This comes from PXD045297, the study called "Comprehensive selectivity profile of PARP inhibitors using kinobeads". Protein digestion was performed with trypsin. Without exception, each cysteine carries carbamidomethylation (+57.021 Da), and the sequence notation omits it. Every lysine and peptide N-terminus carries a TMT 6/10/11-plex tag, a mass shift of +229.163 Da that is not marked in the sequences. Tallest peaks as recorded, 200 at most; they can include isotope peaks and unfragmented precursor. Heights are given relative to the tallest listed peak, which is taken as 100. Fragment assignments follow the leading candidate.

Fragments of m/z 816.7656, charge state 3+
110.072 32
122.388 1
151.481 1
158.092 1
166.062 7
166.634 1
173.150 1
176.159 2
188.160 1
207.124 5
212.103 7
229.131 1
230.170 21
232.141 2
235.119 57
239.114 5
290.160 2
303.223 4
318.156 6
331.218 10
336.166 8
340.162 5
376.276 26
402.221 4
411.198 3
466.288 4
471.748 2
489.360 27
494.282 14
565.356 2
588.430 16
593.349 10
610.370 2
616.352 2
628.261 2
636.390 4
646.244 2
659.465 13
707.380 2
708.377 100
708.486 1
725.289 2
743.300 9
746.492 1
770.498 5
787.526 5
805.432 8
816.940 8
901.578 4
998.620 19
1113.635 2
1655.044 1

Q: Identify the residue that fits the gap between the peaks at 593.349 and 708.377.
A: For a gap of 115.028, the match is aspartate (D), with residue mass 115.027.

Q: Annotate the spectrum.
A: 376.276 y1 +K, 489.360 y2 +L, 588.430 y3 +V, 659.465 y4 +A, 787.526 y5 +Q, 998.620 y7 +PN, 331.218 b1 +T, 494.282 b2 +Y, 593.349 b3 +V, 708.377 b4 +D, 805.432 b5 +P, 471.748 b6(2+) +H, 770.498 y5-NH3, 303.223 a1, 466.288 a2, 565.356 a3, 207.124 int PH-CO, 212.103 int PN, 235.119 int PH, 239.114 int HT, 318.156 int PHT-H2O, 336.166 int PHT, 340.162 int PNQ, 411.198 int PNQA, 743.300 int PHTYED, 110.072 immonium H, 230.170 whole tag

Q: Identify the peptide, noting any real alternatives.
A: TYVDPHTYEDPNQAVLK [0.99]

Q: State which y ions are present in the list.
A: y1, y2, y3, y4, y5 and y7.